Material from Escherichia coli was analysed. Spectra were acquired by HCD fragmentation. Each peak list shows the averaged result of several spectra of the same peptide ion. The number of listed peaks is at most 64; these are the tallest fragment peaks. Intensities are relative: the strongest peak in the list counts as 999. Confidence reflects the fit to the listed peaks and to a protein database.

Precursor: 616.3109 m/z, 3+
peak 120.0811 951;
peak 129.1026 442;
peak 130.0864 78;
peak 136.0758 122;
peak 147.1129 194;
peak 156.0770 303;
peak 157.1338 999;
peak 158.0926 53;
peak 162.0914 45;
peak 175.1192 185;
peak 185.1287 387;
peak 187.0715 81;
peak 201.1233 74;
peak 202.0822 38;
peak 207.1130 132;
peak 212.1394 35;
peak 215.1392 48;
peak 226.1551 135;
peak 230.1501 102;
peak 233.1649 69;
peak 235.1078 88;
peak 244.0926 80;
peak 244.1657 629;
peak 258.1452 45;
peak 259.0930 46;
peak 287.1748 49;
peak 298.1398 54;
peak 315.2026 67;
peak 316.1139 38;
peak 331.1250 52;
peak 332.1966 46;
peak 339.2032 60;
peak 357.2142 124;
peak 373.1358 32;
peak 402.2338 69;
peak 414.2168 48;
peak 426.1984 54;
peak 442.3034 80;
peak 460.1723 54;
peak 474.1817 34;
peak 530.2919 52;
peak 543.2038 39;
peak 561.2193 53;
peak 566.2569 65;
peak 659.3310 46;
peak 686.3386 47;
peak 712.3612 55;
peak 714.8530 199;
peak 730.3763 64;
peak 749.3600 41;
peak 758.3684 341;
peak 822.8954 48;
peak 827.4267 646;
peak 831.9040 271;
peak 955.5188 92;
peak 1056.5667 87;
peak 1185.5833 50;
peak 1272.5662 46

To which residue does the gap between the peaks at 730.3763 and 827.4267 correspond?
The separation is 97.0504, consistent with proline (P) at residue mass 97.0528.

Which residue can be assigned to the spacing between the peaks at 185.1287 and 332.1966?
The spacing of 147.0679 matches phenylalanine (F), whose residue mass is 147.0684.

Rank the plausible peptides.
* ALFSGGEETKPAEQSAPK, probability 0.99

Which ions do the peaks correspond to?
157.1338 a2 | 120.0811 imm. F | 827.4267 y8 | 244.1657 y2 | 129.1026 y1-H2O | 185.1287 b2 | 758.3684 y15++ | 831.9040 y16++ | 714.8530 y14++ | 147.1129 y1 | 226.1551 y2-H2O | 207.1130 int FS-CO | 230.1501 int TK | 955.5188 y9 | 235.1078 int FS | 1056.5667 y10 | 187.0715 int GE | 244.0926 int GGE | 130.0864 y1-NH3 | 402.2338 y4 | 315.2026 y3 | 730.3763 y7 | 712.3612 y7-H2O | 298.1398 int PAE | 426.1984 int PAEQ | 331.1250 int SGGE | 530.2919 y5 | 414.2168 y8++ | 822.8954 y16-H2O++ | 686.3386 y13++ | 659.3310 y6 | 259.0930 int EE | 332.1966 b3 | 749.3600 y15-H2O++ | 202.0822 int SGG | 316.1139 int GEE | 212.1394 int TK-H2O | 373.1358 int GGEE

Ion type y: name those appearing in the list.
y1, y2, y3, y4, y5, y6, y7, y8, y9, y10, y13, y14, y15 and y16.

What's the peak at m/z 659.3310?
The signal at m/z 659.3310 is annotated y6: the last 6 residues (EQSAPK), charge 1+.

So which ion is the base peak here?
The peak at m/z 157.1338 comes from a2, that is, the first 2 residues (AL), charge 1+, minus CO.